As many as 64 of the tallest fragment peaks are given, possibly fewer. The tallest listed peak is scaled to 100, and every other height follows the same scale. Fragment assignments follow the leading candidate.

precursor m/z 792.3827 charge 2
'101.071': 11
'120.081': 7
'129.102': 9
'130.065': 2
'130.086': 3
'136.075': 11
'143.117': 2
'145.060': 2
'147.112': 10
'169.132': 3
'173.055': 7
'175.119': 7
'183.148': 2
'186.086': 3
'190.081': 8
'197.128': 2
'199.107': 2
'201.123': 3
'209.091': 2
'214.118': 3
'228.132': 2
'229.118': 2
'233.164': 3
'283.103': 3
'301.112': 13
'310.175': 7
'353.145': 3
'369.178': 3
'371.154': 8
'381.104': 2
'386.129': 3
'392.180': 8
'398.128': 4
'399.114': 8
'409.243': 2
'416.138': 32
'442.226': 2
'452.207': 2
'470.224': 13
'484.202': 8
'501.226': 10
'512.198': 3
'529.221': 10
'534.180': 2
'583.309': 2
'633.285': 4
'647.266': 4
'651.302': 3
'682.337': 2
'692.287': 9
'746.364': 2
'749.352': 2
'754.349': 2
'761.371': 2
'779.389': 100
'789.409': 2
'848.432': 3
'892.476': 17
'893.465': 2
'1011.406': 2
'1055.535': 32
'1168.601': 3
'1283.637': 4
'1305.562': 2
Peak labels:
147.112  y1 +K
310.175  y2 +Y
409.243  y3 +V
682.337  y6 +GSE
779.389  y7 +P
892.476  y8 +I
1055.535  y9 +Y
1168.601  y10 +I
1283.637  y11 +D
173.055  b2 +DG
301.112  b3 +Q
416.138  b4 +D
529.221  b5 +I
692.287  b6 +Y
129.102  y1-H2O
130.086  y1-NH3
761.371  y7-H2O
283.103  b3-H2O
398.128  b4-H2O
399.114  b4-NH3
512.198  b5-NH3
145.060  a2
501.226  a5
186.086  int. GQ
201.123  int. DI-CO
229.118  int. DI
371.154  int. PGSE
392.180  int. DIY
470.224  int. PGSEV
633.285  int. PGSEVY
101.071  Q immonium
136.075  Y immonium
First choice: DGQDIYIPGSEVYK
Match probability: 99%
Could also be: none
Modifications: none
Chemical formula: C71H106N16O25
Error: -0.4 ppm
Intensity explained: 79%
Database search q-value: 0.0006
Taxon: Dictyostelium discoideum
Measured neutral mass: 1582.751 Da
Residues whose order the peaks leave open: D1-G2, G9-E11

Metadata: The study covers Dictyostelium discoideum and Salmonella enterica subsp. enterica serovar Typhimurium str. 14028S. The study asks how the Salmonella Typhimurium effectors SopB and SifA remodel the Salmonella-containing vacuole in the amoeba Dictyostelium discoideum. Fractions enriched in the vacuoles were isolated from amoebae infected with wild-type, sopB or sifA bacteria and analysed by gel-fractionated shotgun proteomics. Sample details: fraction: gel slice 4. The proteins were cleaved with trypsin. Run on Q Exactive, fragmented with HCD.